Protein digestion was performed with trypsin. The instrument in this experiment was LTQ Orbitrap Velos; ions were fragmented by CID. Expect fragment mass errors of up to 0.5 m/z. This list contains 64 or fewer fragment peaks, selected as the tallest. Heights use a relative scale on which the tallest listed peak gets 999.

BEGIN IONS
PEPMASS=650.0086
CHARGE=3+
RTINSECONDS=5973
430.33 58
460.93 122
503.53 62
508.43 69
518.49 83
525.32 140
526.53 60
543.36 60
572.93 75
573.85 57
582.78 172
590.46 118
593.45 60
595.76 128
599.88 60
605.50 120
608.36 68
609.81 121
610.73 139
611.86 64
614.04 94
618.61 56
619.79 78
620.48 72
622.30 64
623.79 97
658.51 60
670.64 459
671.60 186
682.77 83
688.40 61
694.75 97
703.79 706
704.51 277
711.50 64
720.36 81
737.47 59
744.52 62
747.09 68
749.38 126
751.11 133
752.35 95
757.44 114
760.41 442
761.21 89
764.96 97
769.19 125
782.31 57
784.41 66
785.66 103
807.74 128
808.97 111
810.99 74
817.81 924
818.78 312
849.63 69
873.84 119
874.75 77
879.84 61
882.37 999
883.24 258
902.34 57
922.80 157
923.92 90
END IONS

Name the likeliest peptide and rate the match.
NAEDLLEQDIHPTAIIR
P(correct): 0.99

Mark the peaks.
b4 at 430.33; y8^2 at 460.93; y9^2 at 518.49; b5-18 at 525.32; b5 at 543.36; y6 at 670.64; y6 isotope at 671.60; b12^2 at 688.40; y12^2 at 703.79; y13^2 at 760.41; y14^2 at 817.81; y15^2 at 882.37